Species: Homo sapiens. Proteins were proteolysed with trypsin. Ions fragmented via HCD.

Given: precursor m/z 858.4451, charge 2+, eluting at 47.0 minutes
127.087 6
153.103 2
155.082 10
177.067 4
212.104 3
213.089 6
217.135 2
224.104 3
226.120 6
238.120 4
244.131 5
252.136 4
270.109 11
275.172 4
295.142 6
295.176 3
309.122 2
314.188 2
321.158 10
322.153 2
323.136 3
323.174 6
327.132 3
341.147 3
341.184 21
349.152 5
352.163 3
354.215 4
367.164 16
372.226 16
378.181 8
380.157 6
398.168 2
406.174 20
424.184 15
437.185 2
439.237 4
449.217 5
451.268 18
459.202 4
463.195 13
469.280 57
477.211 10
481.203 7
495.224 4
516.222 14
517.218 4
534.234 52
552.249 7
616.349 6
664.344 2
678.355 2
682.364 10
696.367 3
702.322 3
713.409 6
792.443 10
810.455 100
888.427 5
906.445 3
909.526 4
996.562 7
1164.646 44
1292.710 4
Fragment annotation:
m/z 275.172: y3
m/z 372.226: y4
m/z 469.280: y5
m/z 616.349: y6
m/z 713.409: y7
m/z 810.455: y8
m/z 909.526: y9
m/z 996.562: y10
m/z 1164.646: y12
m/z 1292.710: y14
m/z 155.082: b2
m/z 212.104: b3
m/z 424.184: b5
m/z 481.203: b6
m/z 552.249: b7
m/z 906.445: b11
m/z 354.215: y4-H2O
m/z 696.367: y7-NH3
m/z 406.174: b5-H2O
m/z 463.195: b6-H2O
m/z 534.234: b7-H2O
m/z 702.322: b9-H2O
m/z 888.427: b11-H2O
m/z 127.087: a2
m/z 213.089: int(PD)
m/z 226.120: int(GAP)
m/z 252.136: int(PGP)
m/z 270.109: int(GPD)
m/z 323.174: int(PPGA)
m/z 327.132: int(GPDG)
m/z 341.147: int(PDGA)
m/z 367.164: int(PGPD)
m/z 439.237: int(PPFP)
m/z 495.224: int(PGPDGA)
Peptide candidates:
1. GPGPDGAPASVPPFPPGAK, probability 99%
Mods: none
Elemental formula: C79H118N20O23
Mass error: +4.5 ppm
Matched intensity: 73%
Source protein: Complement C1q-like protein 4 (C1QL4, Q86Z23)
Taxon: Homo sapiens
Measured neutral mass: 1714.876 Da
Residues the ladder does not order: G1-P2, P4-D5, P8-A9, G17-K19